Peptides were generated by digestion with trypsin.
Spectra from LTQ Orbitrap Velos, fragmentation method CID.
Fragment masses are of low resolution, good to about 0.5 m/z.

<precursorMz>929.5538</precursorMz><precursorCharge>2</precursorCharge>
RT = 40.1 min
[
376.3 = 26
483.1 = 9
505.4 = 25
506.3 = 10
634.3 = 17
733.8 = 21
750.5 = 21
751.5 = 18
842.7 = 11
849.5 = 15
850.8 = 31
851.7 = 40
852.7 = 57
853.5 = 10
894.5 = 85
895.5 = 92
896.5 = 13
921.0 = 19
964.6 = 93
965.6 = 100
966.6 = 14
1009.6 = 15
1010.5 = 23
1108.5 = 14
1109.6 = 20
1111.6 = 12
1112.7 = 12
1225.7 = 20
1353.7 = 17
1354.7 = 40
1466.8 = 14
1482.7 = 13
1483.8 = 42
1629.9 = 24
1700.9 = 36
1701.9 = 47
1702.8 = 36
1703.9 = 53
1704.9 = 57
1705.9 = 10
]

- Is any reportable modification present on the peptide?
  Reportable modification: yes; a TMT 6/10/11-plex tag on the N-terminus, a TMT 6/10/11-plex tag on K2 and a TMT 6/10/11-plex tag on K9.

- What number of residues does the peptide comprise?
  Residue count: 9.

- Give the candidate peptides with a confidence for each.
  [+229.1629]-YK[+229.1629]VDFIEEK[+229.1629] - 0.99

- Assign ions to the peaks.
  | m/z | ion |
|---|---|
| 376.3 | y1 |
| 505.4 | y2 |
| 506.3 | y2 M+1 |
| 634.3 | y3 |
| 733.8 | y8^2+ |
| 750.5 | b2 |
| 849.5 | b3 |
| 894.5 | y5 |
| 964.6 | b4 |
| 1009.6 | y6 |
| 1108.5 | y7 |
| 1111.6 | b5 |
| 1353.7 | b7 |
| 1482.7 | b8 |

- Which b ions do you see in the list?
  b2, b3, b4, b5, b7 and b8.

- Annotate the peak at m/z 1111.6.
  The peak at m/z 1111.6 belongs to b5, i.e. the first 5 residues (YKVDF), charge 1+.